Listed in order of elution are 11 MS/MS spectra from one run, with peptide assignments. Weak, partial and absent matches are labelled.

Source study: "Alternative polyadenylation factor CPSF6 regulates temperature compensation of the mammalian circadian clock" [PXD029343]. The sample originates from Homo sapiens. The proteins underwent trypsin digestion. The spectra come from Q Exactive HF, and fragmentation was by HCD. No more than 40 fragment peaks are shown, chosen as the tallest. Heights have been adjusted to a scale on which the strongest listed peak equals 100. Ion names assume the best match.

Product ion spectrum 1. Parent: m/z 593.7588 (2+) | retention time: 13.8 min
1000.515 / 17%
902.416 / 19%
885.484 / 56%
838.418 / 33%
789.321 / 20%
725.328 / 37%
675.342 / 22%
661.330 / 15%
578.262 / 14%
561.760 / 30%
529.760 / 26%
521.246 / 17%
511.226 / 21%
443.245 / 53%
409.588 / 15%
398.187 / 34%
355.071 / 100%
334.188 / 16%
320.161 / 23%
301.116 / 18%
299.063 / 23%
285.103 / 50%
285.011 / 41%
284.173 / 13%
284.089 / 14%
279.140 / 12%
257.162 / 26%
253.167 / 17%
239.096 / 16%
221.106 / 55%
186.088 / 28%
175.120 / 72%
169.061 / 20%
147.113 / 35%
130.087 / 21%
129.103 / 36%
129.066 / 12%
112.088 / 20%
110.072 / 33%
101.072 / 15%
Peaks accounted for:
mz,ion
147.113,y1 +K
902.416,y7
285.103,b2 +M[Oxidation]H
398.187,b3 +I
129.103,y1-H2O
130.087,y1-NH3
221.106,b2-CH4SO
334.188,b3-CH4SO
561.760,precursor-CH4SO²⁺
511.226,int IFSM[Dioxidation]
110.072,immonium H
Best match: M[Oxidation]HIFSM[Dioxidation]NMK - 0.25; M[Oxidation]HIFSMNM[Dioxidation]K - 0.15; something else - 0.60
Localization is not certain.

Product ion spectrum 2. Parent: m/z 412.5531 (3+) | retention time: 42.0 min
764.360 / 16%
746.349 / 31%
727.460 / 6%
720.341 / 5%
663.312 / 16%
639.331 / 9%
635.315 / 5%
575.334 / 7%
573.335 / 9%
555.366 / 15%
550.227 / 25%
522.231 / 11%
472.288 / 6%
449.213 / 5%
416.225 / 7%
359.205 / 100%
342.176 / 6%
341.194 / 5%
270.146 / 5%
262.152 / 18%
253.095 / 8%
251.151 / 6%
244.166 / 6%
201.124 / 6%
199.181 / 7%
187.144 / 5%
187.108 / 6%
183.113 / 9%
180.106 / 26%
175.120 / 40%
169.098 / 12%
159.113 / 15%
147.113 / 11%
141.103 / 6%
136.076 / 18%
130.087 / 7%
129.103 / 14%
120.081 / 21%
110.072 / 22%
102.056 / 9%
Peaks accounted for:
mz,ion
175.120,y1 +R
262.152,y2 +S
359.205,y3 +P
180.106,y3²⁺
472.288,y4 +I
573.335,y5 +T
550.227,b5
663.312,b6 +L
764.360,b7 +T
341.194,y3-H2O
342.176,y3-NH3
746.349,b7-H2O
102.056,a1
522.231,a5
635.315,a6
159.113,int SV-CO
169.098,int SV-H2O
187.108,int SV
251.151,int HL
449.213,int D[Dehydrated]HLT
110.072,immonium H
Best match: ESVD[Dehydrated]HLTIPSR - 0.35; ES[Dehydrated]VDHLTIPSR - 0.30; E[Dehydrated]SVDHLTIPSR - 0.15; something else - 0.20
Localization is not certain.
Source protein: Isoleucine--tRNA ligase, cytoplasmic (IARS1, P41252) | Organism: Homo sapiens

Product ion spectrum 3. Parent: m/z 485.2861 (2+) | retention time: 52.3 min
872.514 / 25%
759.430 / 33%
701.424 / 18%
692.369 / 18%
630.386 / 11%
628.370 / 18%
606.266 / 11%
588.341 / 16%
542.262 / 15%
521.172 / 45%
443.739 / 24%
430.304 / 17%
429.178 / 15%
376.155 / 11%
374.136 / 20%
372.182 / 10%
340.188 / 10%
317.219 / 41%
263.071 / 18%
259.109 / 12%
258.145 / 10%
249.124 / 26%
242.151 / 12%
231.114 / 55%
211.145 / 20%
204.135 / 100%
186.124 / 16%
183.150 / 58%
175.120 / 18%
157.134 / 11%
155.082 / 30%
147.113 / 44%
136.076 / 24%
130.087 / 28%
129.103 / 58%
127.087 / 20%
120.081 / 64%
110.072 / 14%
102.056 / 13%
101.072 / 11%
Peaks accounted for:
mz,ion
147.113,y1 +K
630.386,y5
759.430,y6 +E
872.514,y7 +L
211.145,b2 +PL
340.188,b3 +E
129.103,y1-H2O
130.087,y1-NH3
258.145,y2-NH3
183.150,a2
372.182,int ELE
101.072,immonium Q
102.056,immonium E
Best match: PLELELQK - 0.98
Source protein: Glucoside xylosyltransferase 1 (GXYLT1, Q4G148) | Organism: Homo sapiens

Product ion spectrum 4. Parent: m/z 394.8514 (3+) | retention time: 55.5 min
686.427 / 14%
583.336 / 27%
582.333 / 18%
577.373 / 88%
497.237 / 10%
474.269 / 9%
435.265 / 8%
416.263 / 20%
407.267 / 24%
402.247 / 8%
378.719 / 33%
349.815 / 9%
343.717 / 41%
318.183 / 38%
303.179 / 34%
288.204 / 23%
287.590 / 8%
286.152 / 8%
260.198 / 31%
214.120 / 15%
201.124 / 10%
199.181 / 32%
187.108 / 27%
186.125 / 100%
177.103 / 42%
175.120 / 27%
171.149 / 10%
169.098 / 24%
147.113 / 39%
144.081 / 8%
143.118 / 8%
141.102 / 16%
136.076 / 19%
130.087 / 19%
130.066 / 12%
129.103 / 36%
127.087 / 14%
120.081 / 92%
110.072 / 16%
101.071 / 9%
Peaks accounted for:
mz,ion
175.120,y1 +R
303.179,y2 +Q
416.263,y3 +L
201.124,b2 +LS
286.152,y2-NH3
101.071,immonium Q
Best match: LSELEAALQR and an iron(III) ion in place of three protons (+52.911 Da), position not fixed by the fragments - 0.40; something else - 0.60

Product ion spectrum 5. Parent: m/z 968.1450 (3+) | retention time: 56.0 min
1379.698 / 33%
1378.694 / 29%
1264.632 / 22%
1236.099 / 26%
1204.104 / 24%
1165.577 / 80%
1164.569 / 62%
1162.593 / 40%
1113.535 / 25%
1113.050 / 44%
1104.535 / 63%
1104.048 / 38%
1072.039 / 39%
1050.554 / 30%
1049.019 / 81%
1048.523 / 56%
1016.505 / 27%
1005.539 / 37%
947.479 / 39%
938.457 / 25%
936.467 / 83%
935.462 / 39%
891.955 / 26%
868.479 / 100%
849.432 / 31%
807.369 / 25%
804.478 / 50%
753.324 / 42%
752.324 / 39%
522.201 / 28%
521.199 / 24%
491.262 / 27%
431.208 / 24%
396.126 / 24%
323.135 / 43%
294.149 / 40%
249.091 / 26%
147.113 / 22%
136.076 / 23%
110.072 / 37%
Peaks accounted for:
mz,ion
147.113,y1 +K
294.149,y2 +M[Oxidation]
431.208,y3 +H
868.479,y7
1005.539,y8 +H
1048.523,y19²⁺
807.369,b7
804.478,y7-CH4SO
947.479,y17-NH3²⁺
1104.048,y20-NH3²⁺
396.126,int TM[Dioxidation]M
110.072,immonium H
136.076,immonium Y
1049.019,y19²⁺ M+1
Best match: LATM[Dioxidation]MVQGQEYEAGGSVIHPLNLHM[Oxidation]K - 0.20; LATMM[Dioxidation]VQGQEYEAGGSVIHPLNLHM[Oxidation]K - 0.15; something else - 0.65
Localization is not certain.

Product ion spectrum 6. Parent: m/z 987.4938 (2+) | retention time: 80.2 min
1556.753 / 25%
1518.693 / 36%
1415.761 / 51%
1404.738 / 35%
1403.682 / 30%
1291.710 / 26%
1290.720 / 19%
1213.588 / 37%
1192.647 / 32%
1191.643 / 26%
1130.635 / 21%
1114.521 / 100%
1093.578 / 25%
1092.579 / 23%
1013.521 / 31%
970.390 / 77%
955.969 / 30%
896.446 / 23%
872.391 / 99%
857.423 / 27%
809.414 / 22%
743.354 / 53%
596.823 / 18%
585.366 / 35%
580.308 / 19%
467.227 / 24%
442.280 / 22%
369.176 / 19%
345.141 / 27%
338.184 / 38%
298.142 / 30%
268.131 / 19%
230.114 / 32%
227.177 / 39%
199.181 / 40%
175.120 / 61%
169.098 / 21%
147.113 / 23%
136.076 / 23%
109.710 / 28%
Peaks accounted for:
mz,ion
175.120,y1 +R
338.184,y2 +Y
467.227,y3 +E
580.308,y4 +L
857.423,y6 +NY
1114.521,y8 +QE
1213.588,y9 +V
1518.693,y11 +DW[Trp->Kynurenin]
227.177,b2 +LL
199.181,a2
345.141,int TQD
136.076,immonium Y
Best match: LLTQDW[Trp->Kynurenin]VQENYLEYR - 0.90

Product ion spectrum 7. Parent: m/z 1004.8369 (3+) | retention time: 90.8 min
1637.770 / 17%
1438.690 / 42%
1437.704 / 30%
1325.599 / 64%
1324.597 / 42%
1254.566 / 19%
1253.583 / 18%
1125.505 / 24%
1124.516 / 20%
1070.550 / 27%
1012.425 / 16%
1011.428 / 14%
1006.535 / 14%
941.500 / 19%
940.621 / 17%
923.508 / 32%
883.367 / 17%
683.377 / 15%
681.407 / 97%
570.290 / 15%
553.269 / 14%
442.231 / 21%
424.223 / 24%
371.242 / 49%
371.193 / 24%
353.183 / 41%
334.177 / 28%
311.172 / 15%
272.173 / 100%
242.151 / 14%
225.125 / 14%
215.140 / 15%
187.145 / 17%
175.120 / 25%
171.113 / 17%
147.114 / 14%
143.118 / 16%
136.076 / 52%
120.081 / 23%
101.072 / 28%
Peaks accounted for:
mz,ion
175.120,y1 +R
272.173,y2 +P
371.242,y3 +V
681.407,y6 +PNV
923.508,y8 +NQ
1070.550,y9 +M[Oxidation]
171.113,b2 +AV
334.177,b3 +Y
1437.704,b13
143.118,a2
311.172,int PNV
442.231,int QDVV
101.072,immonium Q
136.076,immonium Y
Best match: AVYLGELPHDQDVVEYIM[Oxidation]NQPNVVPR at M+1 - 0.40; AVYLGELPHDQ[Deamidated]DVVEYIM[Oxidation]NQPNVVPR - 0.20; something else - 0.40

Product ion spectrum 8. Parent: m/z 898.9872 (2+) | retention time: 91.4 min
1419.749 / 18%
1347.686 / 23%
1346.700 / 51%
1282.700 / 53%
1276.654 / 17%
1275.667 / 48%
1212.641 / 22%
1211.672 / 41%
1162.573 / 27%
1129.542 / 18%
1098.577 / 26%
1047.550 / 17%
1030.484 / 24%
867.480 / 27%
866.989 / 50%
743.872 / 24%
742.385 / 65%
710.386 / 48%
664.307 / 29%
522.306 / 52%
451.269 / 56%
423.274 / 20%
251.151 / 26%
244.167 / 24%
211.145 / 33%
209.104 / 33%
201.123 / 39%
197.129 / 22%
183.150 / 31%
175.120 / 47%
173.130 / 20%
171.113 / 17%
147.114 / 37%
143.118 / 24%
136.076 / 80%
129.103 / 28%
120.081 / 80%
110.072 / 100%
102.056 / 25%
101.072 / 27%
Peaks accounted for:
mz,ion
175.120,y1 +R
1047.550,y9
1162.573,y10 +D
1275.667,y11 +L
1346.700,y12 +A
742.385,y13²⁺ +H
201.123,b2 +SL
451.269,b4 +IH
522.306,b5 +A
1098.577,y10-CH4SO
1211.672,y11-CH4SO
1282.700,y12-CH4SO
710.386,y13-CH4SO²⁺
173.130,a2
423.274,a4
866.989,precursor-CH4SO²⁺
110.072,immonium H
Best match: SLIHALDDLDM[Oxidation]VAIVR - 0.90
Source protein: X-ray repair cross-complementing protein 5 (XRCC5, P13010) | Organism: Homo sapiens

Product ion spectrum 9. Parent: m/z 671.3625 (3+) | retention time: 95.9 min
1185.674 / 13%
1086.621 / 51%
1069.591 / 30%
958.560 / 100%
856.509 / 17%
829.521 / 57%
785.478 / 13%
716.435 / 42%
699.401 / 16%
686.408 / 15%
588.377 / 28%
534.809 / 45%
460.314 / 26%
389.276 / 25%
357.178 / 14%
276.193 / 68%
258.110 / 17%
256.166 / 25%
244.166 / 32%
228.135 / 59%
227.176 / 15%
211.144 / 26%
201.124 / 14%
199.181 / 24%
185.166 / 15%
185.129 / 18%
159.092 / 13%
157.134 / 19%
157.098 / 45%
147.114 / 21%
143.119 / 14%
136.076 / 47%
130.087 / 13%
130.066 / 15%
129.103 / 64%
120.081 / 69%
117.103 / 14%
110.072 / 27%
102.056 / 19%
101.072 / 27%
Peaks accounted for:
mz,ion
147.114,y1 +K
244.166,y2 +P
686.408,y6
785.478,y7 +V
856.509,y8 +A
185.129,b2 +LA
129.103,y1-H2O
130.087,y1-NH3
157.134,a2
101.072,immonium Q
102.056,immonium E
Best match: LALDLM[Oxidation]EPEQAVDLTLPK - 0.90
Source protein: X-ray repair cross-complementing protein 6 (XRCC6, P12956) | Organism: Homo sapiens

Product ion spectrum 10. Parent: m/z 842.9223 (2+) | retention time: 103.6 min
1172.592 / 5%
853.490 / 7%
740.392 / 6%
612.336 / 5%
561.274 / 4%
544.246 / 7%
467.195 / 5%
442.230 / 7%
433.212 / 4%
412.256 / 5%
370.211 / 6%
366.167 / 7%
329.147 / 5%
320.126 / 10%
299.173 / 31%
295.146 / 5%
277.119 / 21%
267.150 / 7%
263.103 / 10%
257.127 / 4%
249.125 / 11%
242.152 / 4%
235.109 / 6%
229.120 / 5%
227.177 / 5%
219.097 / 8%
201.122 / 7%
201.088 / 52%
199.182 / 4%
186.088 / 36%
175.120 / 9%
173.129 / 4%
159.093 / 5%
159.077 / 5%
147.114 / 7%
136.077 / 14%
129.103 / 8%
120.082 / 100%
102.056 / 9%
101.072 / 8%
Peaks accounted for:
mz,ion
219.097,y2 +EA
366.167,y3 +F
186.088,b2 +GQ
299.173,b3 +L
412.256,b4 +L
612.336,b6 +AE
740.392,b7 +Q
853.490,b8 +L
1172.592,b11 +GFD
201.088,y2-H2O
199.182,int LL-CO
227.177,int LL
235.109,int FD-CO
242.152,int QL
249.125,int FE-CO
263.103,int FD
267.150,int FF-CO
277.119,int FE
295.146,int FF
320.126,int GFD
329.147,int AEQ
433.212,int LGFD
442.230,int LAEQ
467.195,int GFDF
101.072,immonium Q
102.056,immonium E
120.082,immonium F
Best match: GQLLAEQLGFDFFEA - 0.99
Source protein: Ras-related protein Rab-3B (RAB3B, P20337) | Organism: Homo sapiens

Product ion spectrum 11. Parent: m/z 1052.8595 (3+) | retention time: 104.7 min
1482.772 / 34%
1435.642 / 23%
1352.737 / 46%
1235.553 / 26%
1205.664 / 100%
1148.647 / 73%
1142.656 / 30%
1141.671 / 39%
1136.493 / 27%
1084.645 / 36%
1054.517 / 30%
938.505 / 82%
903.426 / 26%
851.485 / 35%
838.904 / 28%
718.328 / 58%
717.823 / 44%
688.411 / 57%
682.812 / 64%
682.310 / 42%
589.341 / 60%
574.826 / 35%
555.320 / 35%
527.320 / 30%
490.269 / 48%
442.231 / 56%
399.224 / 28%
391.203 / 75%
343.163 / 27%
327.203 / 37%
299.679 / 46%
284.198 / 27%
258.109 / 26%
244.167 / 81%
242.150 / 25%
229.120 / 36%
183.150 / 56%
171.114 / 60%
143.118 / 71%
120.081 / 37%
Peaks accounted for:
mz,ion
244.167,y2 +PK
391.203,y3 +M[Oxidation]
490.269,y4 +V
589.341,y5 +V
688.411,y6 +V
938.505,y8 +SY
1148.647,y10 +PI
574.826,y10²⁺
1205.664,y11 +G
1352.737,y12 +F
171.114,b2 +GL
284.198,b3 +I
399.224,b4 +D
555.320,b6 +GV
327.203,y3-CH4SO
1084.645,y10-CH4SO
1141.671,y11-CH4SO
143.118,a2
527.320,a6
229.120,int ID
242.150,int LQ
258.109,int QE
442.231,int EALQ
120.081,immonium F
Best match: GLIDGVVEADLVEALQEFGPISYVVVM[Oxidation]PK + an iron(III) ion in place of three protons (+52.911 Da) (site open) - 0.90
Source protein: Heterogeneous nuclear ribonucleoprotein L (HNRNPL, P14866) | Organism: Homo sapiens